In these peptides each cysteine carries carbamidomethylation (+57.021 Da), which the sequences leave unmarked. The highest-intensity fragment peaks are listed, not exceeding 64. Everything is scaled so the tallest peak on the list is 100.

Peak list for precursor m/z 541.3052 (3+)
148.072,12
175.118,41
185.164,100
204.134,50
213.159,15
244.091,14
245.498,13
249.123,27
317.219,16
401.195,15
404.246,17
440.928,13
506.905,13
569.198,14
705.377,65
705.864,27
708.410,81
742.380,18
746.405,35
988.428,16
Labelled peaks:
ion	m/z
a2	185.164
b6	708.410
y14^2	705.377
y2	204.134
y8	746.405
y4	404.246
y3	317.219
b2	213.159
internal-ADG	244.091
Best candidate: LVQRPNPADGGISIGK
Conf.: high
Modified residues: none
Elemental formula: C70H120N22O22
Theoretical neutral mass: 1620.8948 Da
Precursor mass error: -0.6 ppm
Cleavages seen: 6 of 15
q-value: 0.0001
Taxon: Caenorhabditis elegans
Neutral mass: 1620.894 Da
Order taken from the database: L1-V2, Q3-N6, P7-A8, D9-I12, G15-K16

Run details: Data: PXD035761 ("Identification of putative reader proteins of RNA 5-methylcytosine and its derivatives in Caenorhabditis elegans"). The sample material stems from Caenorhabditis elegans. Experimental condition: material: whole worm lysate, RNA bait pulldown; time: gravid adult; medium: NGM plates with E. coli HB101. The protein sample was treated with trypsin for digestion. Run on Q Exactive. Fragment peaks have been charge-reduced to 1+ wherever their charge could be determined.